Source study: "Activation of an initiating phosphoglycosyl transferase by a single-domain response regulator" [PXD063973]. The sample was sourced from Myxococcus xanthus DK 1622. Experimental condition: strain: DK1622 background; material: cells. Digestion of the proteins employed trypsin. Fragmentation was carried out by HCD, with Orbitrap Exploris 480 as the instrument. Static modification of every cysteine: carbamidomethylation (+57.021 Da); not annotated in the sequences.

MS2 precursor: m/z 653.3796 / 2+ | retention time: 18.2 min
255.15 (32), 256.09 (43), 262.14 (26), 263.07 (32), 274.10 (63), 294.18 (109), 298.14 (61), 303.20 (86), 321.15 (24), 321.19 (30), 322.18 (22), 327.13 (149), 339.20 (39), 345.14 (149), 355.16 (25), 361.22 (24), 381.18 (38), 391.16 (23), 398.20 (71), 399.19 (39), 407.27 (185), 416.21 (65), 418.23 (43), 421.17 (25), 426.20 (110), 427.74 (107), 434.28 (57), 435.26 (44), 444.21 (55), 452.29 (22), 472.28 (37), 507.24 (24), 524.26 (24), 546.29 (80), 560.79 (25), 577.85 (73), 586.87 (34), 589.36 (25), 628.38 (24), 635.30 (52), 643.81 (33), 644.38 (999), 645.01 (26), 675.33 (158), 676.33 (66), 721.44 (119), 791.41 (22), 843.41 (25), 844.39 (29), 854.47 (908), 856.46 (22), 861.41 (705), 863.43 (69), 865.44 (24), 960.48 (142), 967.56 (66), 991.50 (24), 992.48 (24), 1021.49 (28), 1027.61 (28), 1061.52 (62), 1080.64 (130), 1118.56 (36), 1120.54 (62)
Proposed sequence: QPLIPERPIKD [99%]
Mods: none; Molecular formula: C59H100N16O17; Theoretical neutral mass: 1304.7452 Da; Precursor mass error: -0.5 ppm; Explained intensity: 46%; Bond coverage: 8 of 10; Protein: NADH-quinone oxidoreductase subunit C (nuoC, Q1D8S6); Protein positions: 135-145; Species: Myxococcus xanthus
Annotated peaks:
y2: 262.14
y4: 472.28
y5: 628.38
y7: 854.47
y7++: 427.74
y8: 967.56
y9: 1080.64
y10++: 589.36
b3: 339.20
b4: 452.29
b10++: 586.87
b3-H2O: 321.19
b3-NH3: 322.18
b4-H2O: 434.28
b4-NH3: 435.26
b9-NH3: 1027.61
b10-H2O++: 577.85
p-H2O++: 644.38
int(PERPIK): 721.44